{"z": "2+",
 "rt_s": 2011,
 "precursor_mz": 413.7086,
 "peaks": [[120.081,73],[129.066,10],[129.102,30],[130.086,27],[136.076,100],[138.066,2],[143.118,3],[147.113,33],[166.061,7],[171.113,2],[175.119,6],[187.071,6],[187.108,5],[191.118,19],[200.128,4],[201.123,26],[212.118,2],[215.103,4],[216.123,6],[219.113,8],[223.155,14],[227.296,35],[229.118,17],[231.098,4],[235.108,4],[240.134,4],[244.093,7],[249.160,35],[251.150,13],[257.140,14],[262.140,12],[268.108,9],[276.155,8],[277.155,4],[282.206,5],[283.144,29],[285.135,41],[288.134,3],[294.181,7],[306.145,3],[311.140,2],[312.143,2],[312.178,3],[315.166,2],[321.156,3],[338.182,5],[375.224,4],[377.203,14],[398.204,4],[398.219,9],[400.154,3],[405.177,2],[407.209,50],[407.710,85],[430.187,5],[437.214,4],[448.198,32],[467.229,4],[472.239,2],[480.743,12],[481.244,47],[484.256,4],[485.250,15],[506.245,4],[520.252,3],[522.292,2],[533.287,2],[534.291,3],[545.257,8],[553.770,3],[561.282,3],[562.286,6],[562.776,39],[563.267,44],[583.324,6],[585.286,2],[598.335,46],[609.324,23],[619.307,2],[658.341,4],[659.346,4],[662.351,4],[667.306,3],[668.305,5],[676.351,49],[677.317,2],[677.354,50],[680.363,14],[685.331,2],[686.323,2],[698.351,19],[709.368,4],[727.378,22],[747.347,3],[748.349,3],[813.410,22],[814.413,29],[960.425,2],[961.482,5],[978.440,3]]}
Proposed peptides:
- GADVW(kyn)FK, 0.40
- anything else, 0.60
Neutral mass: 825.403 Da
Fragment ions: immonium F = 120.081, b2 = 129.066, y1-H2O = 129.102, y1-NH3 = 130.086, y1 = 147.113, b3 = 244.093, y2-NH3 = 277.155, y2 = 294.181, y3-NH3 = 467.229, y3 = 484.256, y4 = 583.324, y5 = 698.351

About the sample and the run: The analysed material came from Homo sapiens. enzyme=trypsin. Fragment spectra were generated by HCD and measured on Orbitrap Exploris 480.